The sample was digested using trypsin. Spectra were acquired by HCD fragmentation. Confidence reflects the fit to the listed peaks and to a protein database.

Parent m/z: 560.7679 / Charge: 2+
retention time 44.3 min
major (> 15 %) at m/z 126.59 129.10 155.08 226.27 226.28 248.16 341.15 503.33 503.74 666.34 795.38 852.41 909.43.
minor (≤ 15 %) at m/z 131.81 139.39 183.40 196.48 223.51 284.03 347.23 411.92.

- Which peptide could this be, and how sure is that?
  #1 GGPGGEGFDVTK | 99%

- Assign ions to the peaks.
  909.43 is y9 | 503.74 is y10^2 | 666.34 is y6 | 852.41 is y8 | 155.08 is internal GP | 129.10 is y1-H2O | 248.16 is y2 | 341.15 is internal PGGE | 795.38 is y7 | 347.23 is y3

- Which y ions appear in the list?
  y2, y3, y6, y7, y8, y9 and y10.

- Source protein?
  DRG1m (DRG1p, A8HYH7, Chlamydomonas reinhardtii), residues 37 to 48; the same sequence is also encoded elsewhere (other genes: 1).